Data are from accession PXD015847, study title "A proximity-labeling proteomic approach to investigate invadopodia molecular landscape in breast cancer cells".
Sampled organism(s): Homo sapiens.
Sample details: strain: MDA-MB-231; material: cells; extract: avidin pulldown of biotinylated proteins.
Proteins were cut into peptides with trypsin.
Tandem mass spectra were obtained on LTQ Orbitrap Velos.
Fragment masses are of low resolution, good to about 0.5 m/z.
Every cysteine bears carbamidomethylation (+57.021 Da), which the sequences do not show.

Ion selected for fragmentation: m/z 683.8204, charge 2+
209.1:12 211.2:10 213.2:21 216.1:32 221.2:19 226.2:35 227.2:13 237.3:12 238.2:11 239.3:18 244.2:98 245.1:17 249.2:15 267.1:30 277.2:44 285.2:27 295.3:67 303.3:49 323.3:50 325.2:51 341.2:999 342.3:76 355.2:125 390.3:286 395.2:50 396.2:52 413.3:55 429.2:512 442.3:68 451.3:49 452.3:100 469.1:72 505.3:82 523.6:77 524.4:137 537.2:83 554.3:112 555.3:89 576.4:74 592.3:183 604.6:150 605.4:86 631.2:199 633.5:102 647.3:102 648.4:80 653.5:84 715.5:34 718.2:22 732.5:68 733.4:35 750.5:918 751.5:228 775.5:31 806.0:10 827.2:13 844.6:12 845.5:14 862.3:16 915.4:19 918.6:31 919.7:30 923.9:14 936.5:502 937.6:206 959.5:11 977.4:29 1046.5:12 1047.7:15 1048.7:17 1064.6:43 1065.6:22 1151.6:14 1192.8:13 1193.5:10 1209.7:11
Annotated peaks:
  303.3 y2
  390.3 y3
  505.3 y4
  592.3 y5
  750.5 y7
  936.5 y8
  1064.6 y9
  576.4 y10++
  633.5 y12++
  216.1 b3
  775.5 b8
  977.4 b10
  732.5 y7-H2O
  918.6 y8-H2O
  285.2 b4-H2O
  413.3 b5-H2O
  959.5 b10-H2O
  751.5 y7 iso1
  937.6 y8 iso1
  1065.6 y9 iso1
Likeliest peptide: TGGSQWASSDSKR (99%)
Precursor mass error: -0.8 ppm
Share of listed intensity explained: 42%
Bonds covered: 9 of 12
Taxon: Homo sapiens
Residues the ladder does not order: A7-S8, K12-R13